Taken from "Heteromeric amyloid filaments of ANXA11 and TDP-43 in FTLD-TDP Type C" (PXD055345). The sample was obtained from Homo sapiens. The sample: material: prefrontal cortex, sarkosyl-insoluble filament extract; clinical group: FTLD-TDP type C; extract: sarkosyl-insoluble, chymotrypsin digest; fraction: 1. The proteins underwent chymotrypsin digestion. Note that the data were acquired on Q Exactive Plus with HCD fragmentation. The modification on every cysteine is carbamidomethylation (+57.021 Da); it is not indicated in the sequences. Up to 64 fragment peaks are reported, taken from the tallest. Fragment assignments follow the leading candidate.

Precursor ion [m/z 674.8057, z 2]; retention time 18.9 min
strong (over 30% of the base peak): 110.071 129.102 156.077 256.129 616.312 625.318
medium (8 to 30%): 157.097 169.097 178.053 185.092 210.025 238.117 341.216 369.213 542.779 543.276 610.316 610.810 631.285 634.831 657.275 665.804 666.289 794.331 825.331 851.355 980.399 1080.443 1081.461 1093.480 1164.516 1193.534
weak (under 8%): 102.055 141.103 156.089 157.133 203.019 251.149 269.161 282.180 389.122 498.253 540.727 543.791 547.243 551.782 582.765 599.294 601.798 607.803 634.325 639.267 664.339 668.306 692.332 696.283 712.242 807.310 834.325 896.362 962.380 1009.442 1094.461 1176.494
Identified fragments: 156.077 y1; 269.161 y2; 657.275 y5; 794.331 y6; 851.355 y7; 980.399 y8; 1093.480 y9; 547.243 y9²⁺; 1164.516 y10; 582.765 y10²⁺; 631.285 y11²⁺; 185.092 b2; 256.129 b3; 369.213 b4; 498.253 b5; 692.332 b7; 1080.443 b10; 540.727 b10²⁺; 1193.534 b11; 251.149 y2-H2O; 834.325 y7-NH3; 962.380 y8-H2O; 238.117 b3-H2O; 1176.494 b11-NH3; 157.097 a2; 341.216 a4; 664.339 a7; 665.804 precursor-H2O²⁺; 666.289 precursor-NH3²⁺; 141.103 int PA-CO; 169.097 int PA; 282.180 int PAI; 389.122 int CNN; 102.055 Imm-E; 110.071 Imm-H
Hits:
1) SPAIEGHCNNIH | 0.99
Theoretical neutral mass: 1347.5990 Da
Precursor mass error: -1.6 ppm
Backbone bonds with an ion: 9 of 11
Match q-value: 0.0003
Neutral mass: 1347.597 Da
Residues the ladder does not order: C8-N10